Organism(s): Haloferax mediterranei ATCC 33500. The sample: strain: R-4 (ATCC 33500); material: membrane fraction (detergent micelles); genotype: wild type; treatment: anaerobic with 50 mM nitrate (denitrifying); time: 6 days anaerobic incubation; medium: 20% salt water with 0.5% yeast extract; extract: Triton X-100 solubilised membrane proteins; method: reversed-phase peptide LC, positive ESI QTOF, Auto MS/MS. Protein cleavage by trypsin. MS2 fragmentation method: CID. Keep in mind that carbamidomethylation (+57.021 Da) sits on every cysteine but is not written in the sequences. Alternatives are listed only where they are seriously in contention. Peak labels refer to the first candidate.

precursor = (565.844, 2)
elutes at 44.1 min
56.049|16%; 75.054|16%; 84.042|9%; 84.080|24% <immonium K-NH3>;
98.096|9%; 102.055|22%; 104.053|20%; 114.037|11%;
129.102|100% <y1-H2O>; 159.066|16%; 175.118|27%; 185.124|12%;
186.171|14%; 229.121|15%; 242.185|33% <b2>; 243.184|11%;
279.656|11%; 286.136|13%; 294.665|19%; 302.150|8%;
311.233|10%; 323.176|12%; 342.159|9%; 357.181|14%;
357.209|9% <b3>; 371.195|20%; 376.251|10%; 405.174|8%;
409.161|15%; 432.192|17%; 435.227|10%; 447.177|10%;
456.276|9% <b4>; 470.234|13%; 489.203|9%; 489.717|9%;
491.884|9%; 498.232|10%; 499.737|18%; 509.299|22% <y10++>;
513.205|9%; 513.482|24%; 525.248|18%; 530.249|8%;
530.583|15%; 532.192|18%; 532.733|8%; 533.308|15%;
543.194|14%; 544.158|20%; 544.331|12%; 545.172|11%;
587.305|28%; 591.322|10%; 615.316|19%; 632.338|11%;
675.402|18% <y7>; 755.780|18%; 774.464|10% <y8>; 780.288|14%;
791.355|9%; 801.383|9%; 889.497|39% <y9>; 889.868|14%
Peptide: LKDVASTVLGK, fairly confident
Modifications: none; Formula: C50H91N13O16; Calculated monoisotopic mass: 1129.6707 Da; Cleavages seen: 4 of 10; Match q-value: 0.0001; From protein: Nucleotide pyrophosphatase (HFX_1590, I3R4Y6); Taxon: Haloferax mediterranei; Precursor neutral mass: 1129.673 Da